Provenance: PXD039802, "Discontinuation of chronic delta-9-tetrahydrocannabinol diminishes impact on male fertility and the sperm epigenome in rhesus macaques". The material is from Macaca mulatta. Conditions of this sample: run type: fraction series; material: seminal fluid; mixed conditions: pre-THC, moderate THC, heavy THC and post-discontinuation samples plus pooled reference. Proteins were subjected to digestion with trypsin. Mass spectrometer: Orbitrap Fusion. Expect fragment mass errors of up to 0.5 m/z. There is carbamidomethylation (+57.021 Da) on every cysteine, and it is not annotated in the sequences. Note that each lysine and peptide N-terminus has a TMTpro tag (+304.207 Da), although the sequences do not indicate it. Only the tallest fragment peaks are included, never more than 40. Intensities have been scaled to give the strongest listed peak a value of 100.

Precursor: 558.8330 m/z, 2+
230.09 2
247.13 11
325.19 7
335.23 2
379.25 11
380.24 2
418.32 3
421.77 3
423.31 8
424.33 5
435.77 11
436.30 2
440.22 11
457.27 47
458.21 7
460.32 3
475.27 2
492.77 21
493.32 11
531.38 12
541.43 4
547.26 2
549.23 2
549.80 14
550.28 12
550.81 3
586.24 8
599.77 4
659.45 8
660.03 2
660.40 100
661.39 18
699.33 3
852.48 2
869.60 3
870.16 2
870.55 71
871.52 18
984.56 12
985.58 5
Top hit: IIEPINN 99%
Modifications: only the fixed ones; Monoisotopic mass: 1115.6511 Da; Share of listed intensity explained: 73%; Bonds covered: 5 of 6; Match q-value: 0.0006; Source protein: Epididymal protein 3A (EDDM3A, F7AJB1); Taxon: Macaca mulatta; Precursor neutral mass: 1115.651 Da; Order taken from the database: P4-I5
Identified fragments: b(3) 660.40, b(5) 870.55, y(4) 457.27, b(3) isotope 661.39, b(5) isotope 871.52, parent-H2O++ 549.80, b(6) 984.56, b(2) 531.38, y(4)-NH3 440.22, y(2) 247.13, y(5) 586.24, y(4) isotope 458.21, b(6) isotope 985.58, b(1) 418.32, y(6) 699.33, b(5)-H2O 852.48, y(2)-NH3 230.09